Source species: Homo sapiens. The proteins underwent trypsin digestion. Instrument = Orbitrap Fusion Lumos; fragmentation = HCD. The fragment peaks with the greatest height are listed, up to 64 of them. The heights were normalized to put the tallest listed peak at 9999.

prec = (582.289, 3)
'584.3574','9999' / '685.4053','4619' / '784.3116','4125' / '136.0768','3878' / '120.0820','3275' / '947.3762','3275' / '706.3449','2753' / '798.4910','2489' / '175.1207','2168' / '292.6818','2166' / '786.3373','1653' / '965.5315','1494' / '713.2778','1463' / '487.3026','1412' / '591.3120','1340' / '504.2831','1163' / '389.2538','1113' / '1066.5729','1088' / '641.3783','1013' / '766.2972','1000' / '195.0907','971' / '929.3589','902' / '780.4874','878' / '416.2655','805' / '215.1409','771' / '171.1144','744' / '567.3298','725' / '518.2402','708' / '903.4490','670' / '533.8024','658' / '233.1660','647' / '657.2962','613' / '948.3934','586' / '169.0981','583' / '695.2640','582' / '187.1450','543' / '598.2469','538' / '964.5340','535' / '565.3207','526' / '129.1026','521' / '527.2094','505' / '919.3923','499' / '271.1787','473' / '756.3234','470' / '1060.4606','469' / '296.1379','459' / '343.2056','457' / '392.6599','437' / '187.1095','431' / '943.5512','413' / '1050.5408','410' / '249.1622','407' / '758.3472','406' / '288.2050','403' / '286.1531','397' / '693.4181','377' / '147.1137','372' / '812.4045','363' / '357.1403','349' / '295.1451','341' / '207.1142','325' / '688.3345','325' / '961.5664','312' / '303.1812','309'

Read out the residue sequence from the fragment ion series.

Precursor: m/z 582.289; charge: 3+; neutral mass: 1743.845 Da.

y series read C-terminus first; origin at water plus a proton (19.018):
y1 175.1207: +156.1029 = R
y2 303.1812: +128.0605 = Q
y3 416.2655: +113.0843 = L/I
y4 487.3026: +71.0371 = A
y5 584.3574: +97.0548 = P
y6 685.4053: +101.0479 = T
y7 798.4910: +113.0857 = L/I
From the final y ion to the whole peptide (MH+): 946.36 = a gap that this step does not resolve

Beginning at a proton (1.007), read the b ions from the N-terminus:
b2 195.0907: +194.0834 = a gap, perhaps G + H
b3 296.1379: +101.0472 = T
b5 527.2094: +231.0715 = a gap, perhaps A + C(+57.02)
b6 598.2469: +71.0375 = A
b7 713.2778: +115.0309 = D
b8 784.3116: +71.0338 = A
b9 947.3762: +163.0646 = Y
b10 1060.4606: +113.0844 = L/I

Combined: (194.0834 Da)T(231.0715 Da)ADAYLTPALQR. These steps give only the mass of each gap. Any L could be I.

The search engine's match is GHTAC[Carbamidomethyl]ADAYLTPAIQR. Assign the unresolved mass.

194.0834: GH, 194.080 by calculation
231.0715: AC[Carbamidomethyl], 231.068 by calculation
Its calculated mass is 1743.836 Da, and the precursor gives 1743.845.

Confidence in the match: confident
Peak labels: 175.1207 [y1 +R], 303.1812 [y2 +Q], 416.2655 [y3 +I], 487.3026 [y4 +A], 584.3574 [y5 +P], 292.6818 [y5^2], 685.4053 [y6 +T], 343.2056 [y6^2], 798.4910 [y7 +L], 195.0907 [b2 +GH], 296.1379 [b3 +T], 527.2094 [b5 +AC[Carbamidomethyl]], 598.2469 [b6 +A], 713.2778 [b7 +D], 357.1403 [b7^2], 784.3116 [b8 +A], 392.6599 [b8^2], 947.3762 [b9 +Y], 1060.4606 [b10 +L], 286.1531 [y2-NH3], 567.3298 [y5-NH3], 780.4874 [y7-H2O], 943.5512 [y8-H2O], 695.2640 [b7-H2O], 766.2972 [b8-H2O], 929.3589 [b9-H2O], 169.0981 [int. PA], 187.1450 [int. LT-CO], 215.1409 [int. LT], 136.0768 [imm. Y]